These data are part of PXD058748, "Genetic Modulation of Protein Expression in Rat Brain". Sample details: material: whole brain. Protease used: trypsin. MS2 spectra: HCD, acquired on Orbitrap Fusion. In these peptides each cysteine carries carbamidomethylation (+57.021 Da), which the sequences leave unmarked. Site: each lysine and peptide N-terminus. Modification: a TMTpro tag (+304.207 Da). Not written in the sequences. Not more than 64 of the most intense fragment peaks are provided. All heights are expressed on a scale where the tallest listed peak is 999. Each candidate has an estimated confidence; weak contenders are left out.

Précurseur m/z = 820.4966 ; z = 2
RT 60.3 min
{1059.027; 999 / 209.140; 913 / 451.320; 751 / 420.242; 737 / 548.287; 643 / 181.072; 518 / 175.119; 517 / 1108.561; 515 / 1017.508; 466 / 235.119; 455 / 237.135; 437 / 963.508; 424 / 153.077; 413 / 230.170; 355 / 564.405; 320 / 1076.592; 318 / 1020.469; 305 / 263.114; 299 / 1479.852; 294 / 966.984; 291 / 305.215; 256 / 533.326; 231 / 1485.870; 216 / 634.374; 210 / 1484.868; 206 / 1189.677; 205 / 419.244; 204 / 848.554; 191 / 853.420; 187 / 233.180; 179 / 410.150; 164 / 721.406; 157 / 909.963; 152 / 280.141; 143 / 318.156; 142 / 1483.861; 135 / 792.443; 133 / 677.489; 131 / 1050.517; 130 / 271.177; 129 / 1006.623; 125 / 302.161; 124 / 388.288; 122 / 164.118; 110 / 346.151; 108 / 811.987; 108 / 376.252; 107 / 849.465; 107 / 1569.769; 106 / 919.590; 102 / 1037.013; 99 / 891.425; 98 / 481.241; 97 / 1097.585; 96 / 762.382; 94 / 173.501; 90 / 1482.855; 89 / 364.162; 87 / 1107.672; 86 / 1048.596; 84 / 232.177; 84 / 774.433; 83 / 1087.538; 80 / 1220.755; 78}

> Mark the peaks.
* 451.320 = y1+
* 564.405 = y2+
* 677.489 = y3+
* 848.554 = y5+
* 919.590 = y6+
* 1006.623 = y7+
* 1107.672 = y8+
* 1220.755 = y9+
* 420.242 = b1+
* 533.326 = b2+
* 634.374 = b3+
* 721.406 = b4+
* 792.443 = b5+
* 849.465 = b6+
* 963.508 = b7+
* 1076.592 = b8+
* 1189.677 = b9+
* 774.433 = b5-H2O+
* 1048.596 = a8+
* 811.987 = prec-NH3++
* 305.215 = whole tag

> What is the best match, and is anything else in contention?
  DLTSAGNLLK, probability 99%

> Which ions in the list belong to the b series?
b1, b2, b3, b4, b5, b6, b7, b8 and b9.

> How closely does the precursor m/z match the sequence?
Compared with the calculated m/z (820.4974), the error amounts to -0.9 ppm.

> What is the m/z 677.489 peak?
Ion: y3+. m/z: 677.489. Corresponds to the last 3 residues (LLK), charge 1+.

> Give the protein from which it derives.
Spectrin alpha chain, erythrocytic 1 (Spta1, D4A678), residues 1636 to 1645; it is shared, with other genes numbering 1.